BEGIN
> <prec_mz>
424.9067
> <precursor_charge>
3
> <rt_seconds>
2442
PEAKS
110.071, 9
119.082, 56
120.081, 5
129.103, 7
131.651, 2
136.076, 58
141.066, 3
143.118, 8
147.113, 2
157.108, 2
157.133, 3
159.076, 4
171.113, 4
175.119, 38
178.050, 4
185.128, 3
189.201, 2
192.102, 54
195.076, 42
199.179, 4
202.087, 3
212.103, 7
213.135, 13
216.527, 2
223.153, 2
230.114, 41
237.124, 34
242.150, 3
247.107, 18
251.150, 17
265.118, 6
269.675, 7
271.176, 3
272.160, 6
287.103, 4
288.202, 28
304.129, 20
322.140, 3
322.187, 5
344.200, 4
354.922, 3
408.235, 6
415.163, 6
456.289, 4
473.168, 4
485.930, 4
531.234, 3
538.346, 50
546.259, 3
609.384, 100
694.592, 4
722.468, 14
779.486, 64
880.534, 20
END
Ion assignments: 609.384: y5 | 779.486: y7 | 136.076: immonium Y | 538.346: y4 | 230.114: b2 | 175.119: y1 | 237.124: YT-CO internal | 288.202: y2 | 304.129: YTG-H2O internal | 880.534: y8 | 247.107: YT-H2O internal | 251.150: IH internal | 722.468: y6 | 213.135: y3++ | 110.071: immonium H | 143.118: GL-CO internal | 212.103: b2-H2O | 269.675: y4++ | 272.160: TGL internal | 265.118: YT internal | 408.235: y3-NH3 | 322.187: AIH internal | 159.076: TG internal | 171.113: GL internal | 322.140: YTG internal | 271.176: y2-NH3 | 185.128: LA internal | 157.133: LA-CO internal | 242.150: GLA internal | 141.066: TG-H2O internal | 157.108: y1-H2O | 223.153: IH-CO internal
Top candidate: TQYTGLAIHIR (confident, 99%)
Modifications: none
Formula: C57H93N17O16
Calculated mass: 1271.6986 Da
Error: -0.3 ppm
Explained intensity: 73%
Bonds covered: 9 of 10

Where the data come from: Species of origin: Homo sapiens. Ion dissociation was performed by HCD.